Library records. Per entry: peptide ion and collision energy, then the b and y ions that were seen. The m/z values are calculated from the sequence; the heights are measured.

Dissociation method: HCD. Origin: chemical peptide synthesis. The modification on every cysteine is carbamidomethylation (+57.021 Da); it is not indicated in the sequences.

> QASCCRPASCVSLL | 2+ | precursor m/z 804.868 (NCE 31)
132.102|282 [y1]
200.103|994 [b2]
245.186|964 [y2]
287.135|398 [b3]
332.218|178 [y3]
447.166|127 [b4]
509.713|234 [b9^2]
589.729|656 [b10^2]
639.263|442 [b11^2]
682.779|590 [b12^2]
739.321|270 [b13^2]
763.297|567 [b6]
846.439|227 [y8]
931.387|380 [b8]
1018.419|499 [b9]
1162.571|267 [y10]
1178.450|660 [b10]
1277.518|723 [b11]
1322.601|304 [y11]
1364.550|663 [b12]
1409.633|999 [y12]

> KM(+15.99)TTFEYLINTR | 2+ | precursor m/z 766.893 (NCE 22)
175.119|206 [y1]
276.138|560 [b2]
276.167|155 [y2]
377.185|179 [b3]
390.210|529 [y3]
478.233|158 [b4]
503.294|510 [y4]
616.378|323 [y5]
625.301|148 [b5]
702.845|868 [y11^2]
754.344|294 [b6]
779.441|630 [y6]
908.484|438 [y7]
917.407|112 [b7]
1030.491|124 [b8]
1055.552|516 [y8]
1143.575|261 [b9]
1156.600|427 [y9]
1257.647|999 [y10]
1404.683|720 [y11]

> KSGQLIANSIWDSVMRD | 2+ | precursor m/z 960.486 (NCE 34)
134.045|48 [y1]
216.134|112 [b2]
273.156|85 [b3]
290.146|102 [y2]
401.214|65 [b4]
421.186|90 [y3]
514.298|364 [b5]
520.255|73 [y4]
607.287|999 [y5]
627.382|344 [b6]
698.420|160 [b7]
722.314|186 [y6]
896.438|80 [y16^2]
908.393|432 [y7]
1012.579|77 [b10]
1021.477|143 [y8]
1108.509|286 [y9]
1222.552|413 [y10]
1293.589|862 [y11]
1406.673|400 [y12]
1519.757|111 [y13]

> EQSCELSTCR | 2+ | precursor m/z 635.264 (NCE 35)
175.119|133 [y1]
258.108|138 [b2]
335.150|131 [y2]
345.140|27 [b3]
436.197|270 [y3]
463.197|25 [y7^2]
523.229|999 [y4]
636.313|754 [y5]
765.356|549 [y6]
925.387|353 [y7]
1012.419|967 [y8]
1140.477|5 [y9]

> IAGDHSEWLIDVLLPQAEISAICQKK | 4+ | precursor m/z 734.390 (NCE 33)
147.113|25 [y1]
185.128|30 [b2]
242.150|6 [b3]
275.208|22 [y2]
403.266|14 [y3]
417.729|4 [y7^2]
448.698|62 [b8^2]
458.247|58 [y12^3]
494.236|20 [b5]
495.941|13 [y13^3]
505.241|83 [b9^2]
561.783|24 [b10^2]
563.297|69 [y4]
574.311|16 [y10^2]
581.268|13 [b6]
619.296|184 [b11^2]
638.340|33 [y11^2]
668.830|29 [b12^2]
676.381|35 [y5]
686.866|999 [y12^2]
710.310|68 [b7]
743.408|237 [y13^2]
747.418|36 [y6]
799.950|112 [y14^2]
834.450|109 [y7]
849.485|34 [y15^2]
896.390|254 [b8]
906.998|74 [y16^2]
947.534|66 [y8]
963.540|17 [y17^2]
1009.474|263 [b9]
1076.577|50 [y9]
1122.558|28 [b10]
1147.614|99 [y10]
1237.585|99 [b11]
1275.673|17 [y11]
1336.653|36 [b12]
1372.725|168 [y12]
1375.713|11 [y24^2]
1449.737|17 [b13]
1485.809|6 [y13]

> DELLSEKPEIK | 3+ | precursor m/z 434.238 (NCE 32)
147.113|443 [y1]
243.650|57 [y4^2]
245.077|999 [b2]
260.197|663 [y2]
307.697|47 [y5^2]
358.161|110 [b3]
372.219|50 [y6^2]
389.239|40 [y3]
415.735|786 [y7^2]
471.245|7 [b4]
472.277|562 [y8^2]
486.292|969 [y4]
528.819|168 [y9^2]
558.277|5 [b5]
593.340|14 [y10^2]
614.387|300 [y5]
743.430|170 [y6]
830.462|772 [y7]
943.546|93 [y8]

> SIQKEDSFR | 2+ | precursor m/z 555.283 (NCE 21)
175.119|81 [y1]
201.123|286 [b2]
329.182|331 [b3]
409.219|330 [y3]
455.225|999 [y7^2]
457.277|36 [b4]
511.767|90 [y8^2]
524.246|176 [y4]
586.320|105 [b5]
653.289|534 [y5]
701.346|315 [b6]
781.384|583 [y6]
909.442|424 [y7]

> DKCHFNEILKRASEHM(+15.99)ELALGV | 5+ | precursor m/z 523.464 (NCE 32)
118.086|904 [y1]
175.108|999 [y2]
244.129|96 [b2]
271.113|25 [b4^2]
288.192|37 [y3]
344.647|34 [b5^2]
401.669|34 [b6^2]
404.160|79 [b3]
466.190|47 [b7^2]
481.250|31 [b11^3]
507.750|35 [y9^2]
522.732|43 [b8^2]
541.219|75 [b4]
622.641|194 [b15^3]
671.652|287 [b16^3]
714.667|978 [b17^3]
728.882|33 [y13^2]
752.361|371 [b18^3]
776.040|308 [b19^3]
864.928|30 [b14^2]
933.457|49 [b15^2]
1006.975|23 [b16^2]

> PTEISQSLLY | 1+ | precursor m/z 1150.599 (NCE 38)
182.081|9 [y1]
199.108|269 [b2]
295.165|26 [y2]
328.150|999 [b3]
441.234|288 [b4]
528.266|132 [b5]
623.340|14 [y5]
656.325|39 [b6]
743.357|43 [b7]
856.441|8 [b8]

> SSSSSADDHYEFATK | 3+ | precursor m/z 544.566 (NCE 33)
147.113|564 [y1]
175.071|818 [b2]
248.160|395 [y2]
262.103|40 [b3]
319.198|184 [y3]
448.219|131 [y7^2]
466.266|208 [y4]
505.733|229 [y8^2]
563.246|245 [y9^2]
595.309|220 [y5]
598.765|429 [y10^2]
642.281|809 [y11^2]
685.797|754 [y12^2]
729.313|999 [y13^2]
758.372|317 [y6]
772.829|127 [y14^2]
895.431|156 [y7]
1010.458|110 [y8]
1125.485|154 [y9]
1196.522|51 [y10]
1283.554|67 [y11]

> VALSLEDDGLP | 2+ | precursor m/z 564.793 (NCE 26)
116.071|999 [y1]
171.113|29 [b2]
484.313|40 [b5]
613.356|44 [b6]
843.409|55 [b8]
900.431|319 [b9]
1013.515|145 [b10]